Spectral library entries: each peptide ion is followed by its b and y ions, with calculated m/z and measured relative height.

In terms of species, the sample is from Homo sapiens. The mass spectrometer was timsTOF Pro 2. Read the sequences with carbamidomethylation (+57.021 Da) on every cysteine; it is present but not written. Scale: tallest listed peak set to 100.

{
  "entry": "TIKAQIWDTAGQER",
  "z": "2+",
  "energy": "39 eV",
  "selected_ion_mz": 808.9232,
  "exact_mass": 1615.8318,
  "mz": [1442.727,1402.707,1274.612,1203.575,1075.517,962.433,956.520,841.493,776.353,661.326,655.414,542.330,432.220,414.271,343.234,304.162],
  "rel": [60,36,6,29,83,60,48,28,47,100,62,57,49,37,49,48],
  "assignment": ["b(13)","y(12)","y(11)","y(10)","y(9)","y(8)","b(8)","b(7)","y(7)","y(6)","b(6)","b(5)","y(3)","b(4)","b(3)","y(2)"]
}

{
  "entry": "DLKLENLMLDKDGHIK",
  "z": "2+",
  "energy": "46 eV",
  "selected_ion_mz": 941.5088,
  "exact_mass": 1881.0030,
  "mz": [1622.821,1525.804,1412.720,1283.678,1185.618,1169.635,1070.591,1056.551,925.510,826.467,812.426,713.383,697.399,599.340,569.304,470.297,454.277,357.213,260.197],
  "rel": [33,48,54,69,54,44,62,69,55,76,100,64,63,61,26,71,57,95,45],
  "assignment": ["b(14)","y(13)","y(12)","y(11)","b(10)","y(10)","b(9)","y(9)","y(8)","b(7)","y(7)","b(6)","y(6)","b(5)","y(5)","b(4)","y(4)","b(3)","y(2)"]
}

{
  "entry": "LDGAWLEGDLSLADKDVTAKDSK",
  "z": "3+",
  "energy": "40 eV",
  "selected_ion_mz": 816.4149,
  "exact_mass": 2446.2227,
  "mz": [1270.631,1177.606,1167.577,1110.063,1107.550,1106.569,1081.552,1070.515,1046.034,991.542,957.431,952.994,896.452,850.412,831.931,803.420,785.383,748.420,689.365,656.340,548.304,543.256,477.267,357.177,286.140],
  "rel": [50,44,66,39,33,21,24,27,100,35,55,85,61,45,88,44,25,46,42,40,38,50,43,54,40],
  "assignment": ["b(12)","y(11)","y(22)^2+","y(21)^2+","b(21)^2+","y(10)","y(20)^2+","b(10)","y(19)^2+","y(9)","b(9)","y(18)^2+","y(17)^2+","b(16)^2+","y(16)^2+","y(15)^2+","b(7)","y(7)","y(13)^2+","b(6)","y(5)","b(5)","y(4)","b(4)","b(3)"]
}